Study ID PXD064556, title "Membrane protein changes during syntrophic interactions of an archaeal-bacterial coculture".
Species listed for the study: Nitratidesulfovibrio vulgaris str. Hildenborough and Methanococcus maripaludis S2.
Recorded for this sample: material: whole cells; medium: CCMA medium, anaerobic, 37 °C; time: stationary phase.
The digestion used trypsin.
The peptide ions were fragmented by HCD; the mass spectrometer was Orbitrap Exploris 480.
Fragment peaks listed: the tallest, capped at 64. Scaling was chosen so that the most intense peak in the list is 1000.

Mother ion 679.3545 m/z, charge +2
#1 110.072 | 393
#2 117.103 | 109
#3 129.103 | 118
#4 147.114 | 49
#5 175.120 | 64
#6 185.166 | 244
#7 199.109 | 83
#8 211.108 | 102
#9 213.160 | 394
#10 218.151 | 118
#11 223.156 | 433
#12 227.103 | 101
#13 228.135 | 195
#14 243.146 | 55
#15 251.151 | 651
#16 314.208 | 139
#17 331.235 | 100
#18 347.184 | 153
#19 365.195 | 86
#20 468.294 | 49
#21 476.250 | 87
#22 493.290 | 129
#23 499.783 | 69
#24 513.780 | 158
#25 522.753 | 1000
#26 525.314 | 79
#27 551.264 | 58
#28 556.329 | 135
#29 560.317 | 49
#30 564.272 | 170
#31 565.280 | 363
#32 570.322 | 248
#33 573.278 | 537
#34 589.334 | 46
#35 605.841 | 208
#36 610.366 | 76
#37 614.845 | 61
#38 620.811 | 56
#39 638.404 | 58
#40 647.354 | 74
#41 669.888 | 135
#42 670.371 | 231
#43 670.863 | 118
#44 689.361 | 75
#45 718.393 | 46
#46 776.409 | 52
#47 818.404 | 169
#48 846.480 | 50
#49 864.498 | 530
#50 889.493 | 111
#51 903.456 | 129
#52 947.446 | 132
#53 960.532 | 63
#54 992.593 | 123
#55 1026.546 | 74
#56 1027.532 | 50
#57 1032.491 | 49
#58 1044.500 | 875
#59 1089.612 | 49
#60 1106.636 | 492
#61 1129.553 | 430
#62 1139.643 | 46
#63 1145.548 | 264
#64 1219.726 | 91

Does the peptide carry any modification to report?
No, none.

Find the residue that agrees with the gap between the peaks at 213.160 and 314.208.
A residue mass of 101.048, that of threonine (T), matches the observed gap of 101.048.

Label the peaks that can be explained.
175.120 y1 | 560.317 y4 | 689.361 y5 | 818.404 y6 | 947.446 y7 | 1044.500 y8 | 522.753 y8^2 | 1145.548 y9 | 573.278 y9^2 | 213.160 b2 | 314.208 b3 | 564.272 y9-H2O^2 | 620.811 y10-H2O^2 | 185.166 a2

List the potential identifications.
1. VLTPEEEEQKR: 0.99
Likely also present: HLNKPEIGHLAK (2+), giving 147.114 y1 | 218.151 y2 | 251.151 b2 | 331.235 y3 | 365.195 b3 | 468.294 y4 | 493.290 b4 | 525.314 y5 | 638.404 y6 | 864.498 y8 | 889.493 b8 | 992.593 y9 | 1026.546 b9 | 1106.636 y10 | 1139.643 b10 | 1219.726 y11